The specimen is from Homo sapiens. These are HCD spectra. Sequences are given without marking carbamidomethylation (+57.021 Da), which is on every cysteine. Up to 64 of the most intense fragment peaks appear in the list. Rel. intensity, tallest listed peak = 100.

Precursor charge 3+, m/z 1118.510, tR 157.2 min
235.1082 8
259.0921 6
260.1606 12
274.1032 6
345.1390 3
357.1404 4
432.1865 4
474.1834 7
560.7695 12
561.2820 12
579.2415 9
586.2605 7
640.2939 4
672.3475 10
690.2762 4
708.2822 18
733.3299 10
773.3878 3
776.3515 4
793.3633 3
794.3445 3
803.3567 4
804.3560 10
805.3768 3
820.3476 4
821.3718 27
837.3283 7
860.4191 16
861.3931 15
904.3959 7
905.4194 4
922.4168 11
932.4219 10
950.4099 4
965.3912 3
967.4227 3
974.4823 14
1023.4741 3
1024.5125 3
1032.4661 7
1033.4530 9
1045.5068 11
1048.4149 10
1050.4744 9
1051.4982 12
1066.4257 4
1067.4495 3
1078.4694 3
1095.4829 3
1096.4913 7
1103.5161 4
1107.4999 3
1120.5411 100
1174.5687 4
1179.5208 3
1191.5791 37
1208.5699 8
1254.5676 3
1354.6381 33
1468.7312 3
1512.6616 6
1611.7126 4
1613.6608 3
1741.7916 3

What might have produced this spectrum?
AYSQEEITQGFEETGDTLYAPYSTHFQLQ
Confidence: 0.99

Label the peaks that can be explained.
1120.5411: y9
1191.5791: y10
1354.6381: y11
821.3718: b7
708.2822: b6
860.4191: y7
260.1606: y2
560.7695: y9^2
922.4168: b8
672.3475: y5
733.3299: int. PYSTHF
1050.4744: b9
579.2415: b5
1033.4530: b9-NH3
235.1082: b2
586.2605: int. PYSTH
474.1834: int. SQEE
904.3959: b8-H2O
1032.4661: b9-H2O
274.1032: int. TGD
1512.6616: b13
259.0921: int. EE
803.3567: b7-H2O
432.1865: b4-H2O
1103.5161: y9-NH3
1174.5687: y10-NH3
690.2762: b6-H2O
773.3878: y6
1254.5676: b11
1107.4999: b10
345.1390: int. SQE
1023.4741: y8

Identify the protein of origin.
Retinoic acid-induced protein 3 (GPRC5A, Q8NFJ5), residues 299 to 327.

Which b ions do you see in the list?
b2, b5, b6, b7, b8, b9, b10, b11 and b13.